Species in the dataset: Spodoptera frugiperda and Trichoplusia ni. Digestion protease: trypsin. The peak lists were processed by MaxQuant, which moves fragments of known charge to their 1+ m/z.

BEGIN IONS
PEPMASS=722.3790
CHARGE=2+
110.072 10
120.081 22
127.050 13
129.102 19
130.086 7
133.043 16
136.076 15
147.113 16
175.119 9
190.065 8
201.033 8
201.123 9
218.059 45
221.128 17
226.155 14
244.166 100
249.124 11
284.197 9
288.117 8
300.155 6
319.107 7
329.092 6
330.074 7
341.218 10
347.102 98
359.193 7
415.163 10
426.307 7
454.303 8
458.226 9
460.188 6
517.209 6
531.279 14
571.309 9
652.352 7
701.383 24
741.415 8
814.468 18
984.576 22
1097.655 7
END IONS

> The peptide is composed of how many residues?
Peptide length = 14 residues.

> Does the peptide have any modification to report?
Yes. The peptide carries the following: carbamidomethylation on C1.

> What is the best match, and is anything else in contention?
C[Carbamidomethyl]GELGLLGITADPK - 0.99

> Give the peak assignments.
mz,ion
129.102,y1-H2O
130.086,y1-NH3
133.043,a1
147.113,y1
190.065,a2
218.059,b2
226.155,y2-H2O
244.166,y2
284.197,internal-LGL
288.117,internal-TAD
300.155,internal-GEL
319.107,a3
329.092,b3-H2O
341.218,internal-GLLG
347.102,b3
359.193,y3
460.188,b4
517.209,b5
531.279,y5
701.383,y7
814.468,y8
984.576,y10
1097.655,y11